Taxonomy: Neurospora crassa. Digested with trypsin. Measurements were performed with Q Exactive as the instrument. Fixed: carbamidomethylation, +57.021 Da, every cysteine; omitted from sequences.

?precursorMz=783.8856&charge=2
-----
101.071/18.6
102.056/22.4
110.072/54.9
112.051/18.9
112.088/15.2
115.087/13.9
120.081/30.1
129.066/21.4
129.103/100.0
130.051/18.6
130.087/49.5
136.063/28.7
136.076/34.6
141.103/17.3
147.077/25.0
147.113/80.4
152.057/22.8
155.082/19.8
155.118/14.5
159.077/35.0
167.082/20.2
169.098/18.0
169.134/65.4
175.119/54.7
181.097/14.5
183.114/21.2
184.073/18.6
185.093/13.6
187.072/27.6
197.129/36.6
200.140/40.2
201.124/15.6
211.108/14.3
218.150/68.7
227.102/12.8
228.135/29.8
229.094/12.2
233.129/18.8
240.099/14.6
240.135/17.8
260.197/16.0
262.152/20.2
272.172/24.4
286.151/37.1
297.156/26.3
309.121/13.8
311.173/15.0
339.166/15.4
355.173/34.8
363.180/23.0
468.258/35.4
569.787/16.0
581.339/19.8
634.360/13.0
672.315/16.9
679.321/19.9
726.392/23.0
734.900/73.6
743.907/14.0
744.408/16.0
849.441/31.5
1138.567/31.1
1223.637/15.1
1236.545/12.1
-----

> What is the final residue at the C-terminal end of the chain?
K, lysine.

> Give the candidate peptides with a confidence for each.
RES(ph)LLGNGTNNIAK
Est. probability: 0.99
Runners-up: none in contention

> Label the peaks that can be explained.
102.06 imm. E, 112.09 imm. R-NH3, 129.10 y1-H2O, 130.09 y1-NH3, 147.11 y1, 200.14 y2-H2O, 201.12 y2-NH3, 218.15 y2, 229.09 internal GNG, 286.15 b2, 355.17 b3-H3PO4, 468.26 b4-H3PO4, 569.79 b11-H3PO4^2+, 581.34 b5-H3PO4, 679.32 b5, 734.90 p-H3PO4^2+, 1138.57 b11-H3PO4, 1236.55 b11

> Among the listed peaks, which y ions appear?
y1 and y2.

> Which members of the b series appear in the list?
b2, b5 and b11.

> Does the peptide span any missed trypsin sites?
Yes: after R1 (1 in all).

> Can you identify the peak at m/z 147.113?
The peak at m/z 147.113 is assigned to y1, which represents the last residue (K), charge 1+.